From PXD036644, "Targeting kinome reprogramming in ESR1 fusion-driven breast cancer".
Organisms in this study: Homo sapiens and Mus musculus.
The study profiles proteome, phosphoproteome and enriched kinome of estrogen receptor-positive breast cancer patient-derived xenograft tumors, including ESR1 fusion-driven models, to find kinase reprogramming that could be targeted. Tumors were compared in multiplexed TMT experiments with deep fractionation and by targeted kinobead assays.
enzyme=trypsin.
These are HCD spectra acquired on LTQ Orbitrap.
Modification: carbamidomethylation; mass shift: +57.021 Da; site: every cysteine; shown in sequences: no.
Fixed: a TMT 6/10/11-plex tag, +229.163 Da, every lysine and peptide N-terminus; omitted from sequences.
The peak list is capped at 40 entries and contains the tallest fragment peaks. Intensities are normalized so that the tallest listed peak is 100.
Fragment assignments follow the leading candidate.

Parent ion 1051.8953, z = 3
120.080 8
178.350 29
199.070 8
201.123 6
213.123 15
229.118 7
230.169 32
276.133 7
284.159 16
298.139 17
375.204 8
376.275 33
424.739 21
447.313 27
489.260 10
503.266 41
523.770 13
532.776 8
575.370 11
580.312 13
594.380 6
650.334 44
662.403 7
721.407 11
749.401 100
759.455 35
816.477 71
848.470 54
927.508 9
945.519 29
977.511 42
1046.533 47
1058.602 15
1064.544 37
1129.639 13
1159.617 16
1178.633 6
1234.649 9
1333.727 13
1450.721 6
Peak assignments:
  376.275 y1
  447.313 y2
  575.370 y3
  662.403 y4
  759.455 y5
  816.477 y6
  945.519 y7
  1058.602 y8
  1129.639 y9
  1333.727 y11
  503.266 b3
  650.334 b4
  749.401 b5
  848.470 b6
  977.511 b7
  1064.544 b8
  1234.649 b10
  1450.721 b12
  927.508 y7-H2O
  1046.533 b8-H2O
  1159.617 b9-H2O
  721.407 a5
  201.123 int SI
  229.118 int VE
  276.133 int GFA
  120.080 imm(F)
  230.169 whole tag
Leading candidate: SADFVVESIGSEVGTLGFAIEGPSQAK
Match confidence: 99%
Elemental formula: C135[13C]8H227N31[15N]2O46
Precursor error: -0.2 ppm
Explained intensity: 81%
Protein: Filamin-B (Flnb, Q80X90)
Location: 567-593
Precursor neutral mass: 3152.664 Da
Residues whose order the peaks leave open: S1-D3, I9-G10, S11-E12, V13-L16, G17-F18